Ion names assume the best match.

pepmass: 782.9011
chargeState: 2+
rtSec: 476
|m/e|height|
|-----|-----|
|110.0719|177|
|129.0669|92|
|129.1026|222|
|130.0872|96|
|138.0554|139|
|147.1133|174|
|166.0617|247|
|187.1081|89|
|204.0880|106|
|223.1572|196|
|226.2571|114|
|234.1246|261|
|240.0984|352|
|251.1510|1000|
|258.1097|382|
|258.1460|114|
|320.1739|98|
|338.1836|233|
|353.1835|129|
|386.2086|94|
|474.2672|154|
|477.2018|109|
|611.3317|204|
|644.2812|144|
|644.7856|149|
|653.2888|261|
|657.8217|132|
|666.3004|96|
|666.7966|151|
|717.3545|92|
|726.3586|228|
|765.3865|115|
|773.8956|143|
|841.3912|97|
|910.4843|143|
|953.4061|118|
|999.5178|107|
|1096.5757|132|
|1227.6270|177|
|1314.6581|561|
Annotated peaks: immonium H = 110.0719; y1-H2O = 129.1026; y1-NH3 = 130.0872; y1 = 147.1133; a2 = 223.1572; b2 = 251.1510; y2-NH3 = 258.1460; b3-H2O = 320.1739; b3 = 338.1836; y3-NH3 = 386.2086; y4 = 474.2672; y5 = 611.3317; y11++ = 657.8217; y12-H2O++ = 717.3545; y12++ = 726.3586; parent-H2O++ = 773.8956; b7 = 841.3912; y8 = 910.4843; y9 = 1096.5757; y10 = 1227.6270; y11 = 1314.6581
Ranking:
- LHSMK(cm)EGIHAQQK	0.75

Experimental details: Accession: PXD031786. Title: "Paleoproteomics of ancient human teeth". Sample from Homo sapiens. The sample: material: ancient tooth. Peptides were generated by digestion with trypsin. Acquisition was done on Orbitrap Exploris 480.